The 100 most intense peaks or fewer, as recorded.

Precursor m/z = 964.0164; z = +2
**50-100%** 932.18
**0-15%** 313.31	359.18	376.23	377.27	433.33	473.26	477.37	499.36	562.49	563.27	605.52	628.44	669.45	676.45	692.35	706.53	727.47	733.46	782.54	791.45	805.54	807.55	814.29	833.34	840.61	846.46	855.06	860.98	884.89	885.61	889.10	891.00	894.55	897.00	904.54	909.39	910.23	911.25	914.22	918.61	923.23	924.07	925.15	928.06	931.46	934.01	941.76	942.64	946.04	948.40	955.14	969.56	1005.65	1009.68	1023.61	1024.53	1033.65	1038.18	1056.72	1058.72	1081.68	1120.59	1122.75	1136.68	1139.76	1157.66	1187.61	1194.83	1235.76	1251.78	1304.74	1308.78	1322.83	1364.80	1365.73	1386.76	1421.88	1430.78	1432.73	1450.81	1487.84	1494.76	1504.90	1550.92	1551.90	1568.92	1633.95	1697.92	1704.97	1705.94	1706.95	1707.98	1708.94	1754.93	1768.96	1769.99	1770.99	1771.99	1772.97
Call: (tmt)-M(ox)WEVLESTTQTK(tmt), high, 90%
Mods: a TMT 6/10/11-plex tag on the N-terminus, oxidation on M1 and a TMT 6/10/11-plex tag on K12 | Formula: C79[13C]8H141N17[15N]2O27S | Explained intensity: 4% | Cleavages seen: 3 of 11 | Precursor neutral mass: 1926.018 Da
Peak identities: y6 = 894.55, y8 = 1136.68, y9 = 1235.76

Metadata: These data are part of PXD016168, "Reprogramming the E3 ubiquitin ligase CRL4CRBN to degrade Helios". Organism of origin: Homo sapiens. Sample conditions: run type: fraction series; strain: Jurkat; material: cells; health: T-cell acute lymphoblastic leukemia cell line; time: 4 hours; tmt channels: vehicle (DMSO) x3, ALV1 1 µM, ALV2 1 µM; fraction: 21. The peptides result from digestion with trypsin. MS2 spectra: CID, acquired on Orbitrap Fusion Lumos. Fragment m/z values are accurate only to about 0.5.